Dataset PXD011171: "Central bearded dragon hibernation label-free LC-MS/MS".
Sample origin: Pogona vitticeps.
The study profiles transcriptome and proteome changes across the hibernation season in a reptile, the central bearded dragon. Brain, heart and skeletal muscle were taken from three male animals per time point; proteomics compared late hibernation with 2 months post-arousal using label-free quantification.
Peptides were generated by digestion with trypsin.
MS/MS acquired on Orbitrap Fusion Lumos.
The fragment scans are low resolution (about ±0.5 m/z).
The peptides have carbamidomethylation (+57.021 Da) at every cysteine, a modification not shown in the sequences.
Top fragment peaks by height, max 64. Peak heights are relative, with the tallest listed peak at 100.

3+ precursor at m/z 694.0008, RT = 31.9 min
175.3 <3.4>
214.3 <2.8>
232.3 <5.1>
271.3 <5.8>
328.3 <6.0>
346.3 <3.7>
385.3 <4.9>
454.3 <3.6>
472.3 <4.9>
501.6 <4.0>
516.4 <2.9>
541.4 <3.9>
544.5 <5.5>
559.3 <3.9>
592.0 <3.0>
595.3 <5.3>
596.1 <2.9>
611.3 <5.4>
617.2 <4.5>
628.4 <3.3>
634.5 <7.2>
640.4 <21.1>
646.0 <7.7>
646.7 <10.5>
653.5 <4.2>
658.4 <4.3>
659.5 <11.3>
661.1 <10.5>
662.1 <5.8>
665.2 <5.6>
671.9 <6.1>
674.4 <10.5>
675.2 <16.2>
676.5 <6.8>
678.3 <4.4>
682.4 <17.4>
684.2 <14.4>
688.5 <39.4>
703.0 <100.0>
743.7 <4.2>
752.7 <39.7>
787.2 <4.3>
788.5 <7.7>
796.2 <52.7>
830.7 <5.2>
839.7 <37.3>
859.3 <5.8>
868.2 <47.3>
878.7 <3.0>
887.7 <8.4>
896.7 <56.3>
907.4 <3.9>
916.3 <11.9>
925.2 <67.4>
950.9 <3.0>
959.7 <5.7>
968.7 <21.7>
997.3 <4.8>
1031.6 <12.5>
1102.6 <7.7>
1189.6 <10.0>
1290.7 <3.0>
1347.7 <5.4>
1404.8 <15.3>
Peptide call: SGSGGGSSVGGTSANEEDLKKR
Assignment confidence: 99%
Modifications: none
Calculated monoisotopic mass: 2078.9829 Da
Error: -1.1 ppm
Matched intensity: 69%
From protein: MICOS complex subunit MIC19 isoform X1 (CHCHD3, A0A6J0UCK6)
Protein positions: 90-111
Residues the ladder does not order: S1-G2, N15-E16, L19-K21
Fragment ions: 175.3 [y(1) +R]; 544.5 [y(4) +LKK]; 659.5 [y(5) +D]; 788.5 [y(6) +E]; 1031.6 [y(8) +NE]; 1102.6 [y(9) +A]; 1189.6 [y(10) +S]; 595.3 [y(10)^2+]; 1290.7 [y(11) +T]; 1347.7 [y(12) +G]; 674.4 [y(12)^2+]; 1404.8 [y(13) +G]; 703.0 [y(13)^2+]; 752.7 [y(14)^2+ +V]; 796.2 [y(15)^2+ +S]; 839.7 [y(16)^2+ +S]; 868.2 [y(17)^2+ +G]; 896.7 [y(18)^2+ +G]; 925.2 [y(19)^2+ +G]; 968.7 [y(20)^2+ +S]; 346.3 [b(5)]; 887.7 [y(18)-18^2+]; 916.3 [y(19)-18^2+]; 472.3 [b(7)-18]; 559.3 [b(8)-18]; 640.4 [y(20)-18^3+ or y(20)-17^3+]